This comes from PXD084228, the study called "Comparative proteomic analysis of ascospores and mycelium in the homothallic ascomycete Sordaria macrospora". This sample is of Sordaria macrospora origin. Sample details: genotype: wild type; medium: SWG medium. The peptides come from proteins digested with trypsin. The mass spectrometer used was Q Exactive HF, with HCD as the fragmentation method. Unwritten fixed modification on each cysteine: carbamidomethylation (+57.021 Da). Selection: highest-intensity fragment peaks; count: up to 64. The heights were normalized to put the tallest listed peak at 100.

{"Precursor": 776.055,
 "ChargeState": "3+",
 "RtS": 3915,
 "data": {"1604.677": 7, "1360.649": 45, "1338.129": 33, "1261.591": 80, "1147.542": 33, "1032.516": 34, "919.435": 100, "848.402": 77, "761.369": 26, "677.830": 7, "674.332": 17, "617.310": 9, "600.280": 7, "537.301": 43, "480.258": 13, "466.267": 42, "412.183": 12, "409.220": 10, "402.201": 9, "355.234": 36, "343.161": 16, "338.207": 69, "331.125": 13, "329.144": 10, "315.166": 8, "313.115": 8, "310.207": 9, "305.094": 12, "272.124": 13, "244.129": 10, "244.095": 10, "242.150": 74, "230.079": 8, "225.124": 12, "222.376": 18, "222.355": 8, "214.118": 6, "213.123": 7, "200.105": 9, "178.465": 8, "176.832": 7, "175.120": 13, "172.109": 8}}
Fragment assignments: 919.435 is y9+, 1261.591 is y12+, 848.402 is y8+, 242.150 is int LQ, 338.207 is b3+, 1360.649 is y13+, 537.301 is b5+, 466.267 is b4+, 355.234 is int LLQ, 1032.516 is y10+, 1147.542 is y11+, 761.369 is y7+, 674.332 is y6+, 343.161 is int NDI, 480.258 is y4+, 272.124 is int DGV, 331.125 is int SADG, 175.120 is y1+, 225.124 is b2+, 329.144 is int VND, 244.095 is int ADG, 409.220 is y3+, 617.310 is y5+, 200.105 is int QA, 310.207 is a3+, 230.079 is int ND, 172.109 is int QA-CO, 600.280 is y5-NH3+, 214.118 is int VN
Assignment: [-17.0265]-QLLQASADGVVNDIASSGHAYAR 0.99
PTMs: cyclisation to pyroglutamate on the N-terminus
Molecular formula: C99H156N30O35
Cleavages seen: 16 of 22
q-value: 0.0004
Protein: Presequence protease, mitochondrial (SMACR_03968, A0A8S9A362)
Observed mass: 2325.143 Da
Stretches of unproven order: Q1-L2, S6-V10, Y21-A22